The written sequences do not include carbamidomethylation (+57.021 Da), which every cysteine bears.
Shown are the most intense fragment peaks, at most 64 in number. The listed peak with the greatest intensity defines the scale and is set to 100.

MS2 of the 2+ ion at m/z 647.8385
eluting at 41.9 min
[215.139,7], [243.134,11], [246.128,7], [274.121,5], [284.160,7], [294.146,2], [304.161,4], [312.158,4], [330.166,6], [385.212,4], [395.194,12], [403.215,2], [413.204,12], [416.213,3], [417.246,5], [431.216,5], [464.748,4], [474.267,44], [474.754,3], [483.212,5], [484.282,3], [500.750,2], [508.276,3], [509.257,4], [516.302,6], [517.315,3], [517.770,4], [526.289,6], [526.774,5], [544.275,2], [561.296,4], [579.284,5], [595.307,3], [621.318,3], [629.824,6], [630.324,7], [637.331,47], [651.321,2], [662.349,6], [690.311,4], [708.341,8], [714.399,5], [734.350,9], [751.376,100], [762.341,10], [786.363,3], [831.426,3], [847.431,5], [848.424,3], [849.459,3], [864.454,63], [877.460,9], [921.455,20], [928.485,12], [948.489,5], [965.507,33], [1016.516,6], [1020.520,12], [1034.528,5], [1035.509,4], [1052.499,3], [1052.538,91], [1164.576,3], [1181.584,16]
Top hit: LESTLNYGLER [confident, 99%]
Modified residues: none | Elemental formula: C56H91N15O20 | Calculated monoisotopic mass: 1293.6565 Da | Error: +4.6 ppm | Intensity explained: 70% | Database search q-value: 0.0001 | Neutral mass: 1293.662 Da
Fragment annotation:
  304.161 y2 +ER
  417.246 y3 +L
  474.267 y4 +G
  637.331 y5 +Y
  751.376 y6 +N
  864.454 y7 +L
  965.507 y8 +T
  1052.538 y9 +S
  526.774 y9++
  1181.584 y10 +E
  243.134 b2 +LE
  330.166 b3 +S
  431.216 b4 +T
  734.350 y6-NH3
  847.431 y7-NH3
  948.489 y8-NH3
  1034.528 y9-H2O
  1035.509 y9-NH3
  517.770 y9-H2O++
  312.158 b3-H2O
  413.204 b4-H2O
  526.289 b5-H2O
  215.139 a2
  416.213 int(STLN)

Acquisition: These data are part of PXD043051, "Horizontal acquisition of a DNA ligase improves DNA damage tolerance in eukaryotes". Taxonomy: Adineta vaga. Recorded for this sample: material: whole animal soluble protein extract. Proteins were digested with trypsin. What were the spectra measured on? timsTOF Pro.